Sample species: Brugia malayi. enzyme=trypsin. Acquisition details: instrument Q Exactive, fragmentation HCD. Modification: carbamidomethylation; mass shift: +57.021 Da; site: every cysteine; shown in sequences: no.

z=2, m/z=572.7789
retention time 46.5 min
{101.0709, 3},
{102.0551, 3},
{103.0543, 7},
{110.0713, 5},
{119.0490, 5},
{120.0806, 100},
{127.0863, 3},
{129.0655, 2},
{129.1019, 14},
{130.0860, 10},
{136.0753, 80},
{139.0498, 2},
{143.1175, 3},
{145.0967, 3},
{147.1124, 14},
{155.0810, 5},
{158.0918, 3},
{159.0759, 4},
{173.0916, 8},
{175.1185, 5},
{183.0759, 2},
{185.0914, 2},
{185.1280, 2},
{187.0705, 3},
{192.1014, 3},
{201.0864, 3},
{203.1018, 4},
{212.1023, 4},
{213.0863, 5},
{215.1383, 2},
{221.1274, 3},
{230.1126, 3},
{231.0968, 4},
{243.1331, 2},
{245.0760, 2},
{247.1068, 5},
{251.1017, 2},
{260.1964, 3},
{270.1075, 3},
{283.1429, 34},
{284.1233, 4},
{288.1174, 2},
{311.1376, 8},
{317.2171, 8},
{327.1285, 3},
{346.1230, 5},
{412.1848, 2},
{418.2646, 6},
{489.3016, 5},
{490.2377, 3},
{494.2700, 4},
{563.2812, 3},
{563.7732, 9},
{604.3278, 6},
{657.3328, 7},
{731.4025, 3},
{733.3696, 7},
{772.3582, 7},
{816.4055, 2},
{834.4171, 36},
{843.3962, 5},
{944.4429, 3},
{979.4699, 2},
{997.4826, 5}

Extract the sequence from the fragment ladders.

Given a precursor m/z of 572.7789 and a charge of 2+, the neutral mass equals 1143.543 Da.

y ladder from the C-terminus, baseline water + proton = 19.018:
y1 147.1124: +128.0946 = K
y2 260.1964: +113.0840 = L/I
y3 317.2171: +57.0207 = G
y4 418.2646: +101.0475 = T
y5 489.3016: +71.0370 = A
y6 604.3278: +115.0262 = D
y7 733.3696: +129.0418 = E
y8 834.4171: +101.0475 = T
y9 997.4826: +163.0655 = Y
Subtracting the last y ion from MH+: 147.07 = F

b ladder from the N-terminus, baseline proton = 1.007:
b2 311.1376: +310.1303 = a gap, perhaps F + Y
b3 412.1848: +101.0472 = T

Match: FYTEDATGLK, calculated mass 1143.545 Da. Telling L from I takes more than these masses.

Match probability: 99%
Peak identities: 102.0551 imm. E; 120.0806 imm. F; 129.1019 y1-H2O; 130.0860 y1-NH3; 136.0753 imm. Y; 145.0967 AT-CO internal; 147.1124 y1; 155.0810 AT-H2O internal; 159.0759 TG internal; 173.0916 AT internal; 187.0705 DA internal; 203.1018 TE-CO internal; 212.1023 ATG-H2O internal; 213.0863 TE-H2O internal; 230.1126 ATG internal; 231.0968 TE internal; 245.0760 ED internal; 260.1964 y2; 270.1075 DAT-H2O internal; 283.1429 a2; 288.1174 DAT internal; 311.1376 b2; 317.2171 y3; 346.1230 TED internal; 412.1848 b3; 418.2646 y4; 489.3016 y5; 490.2377 y9-H2O^2+; 563.7732 parent-H2O^2+; 604.3278 y6; 733.3696 y7; 816.4055 y8-H2O; 834.4171 y8; 979.4699 y9-H2O; 997.4826 y9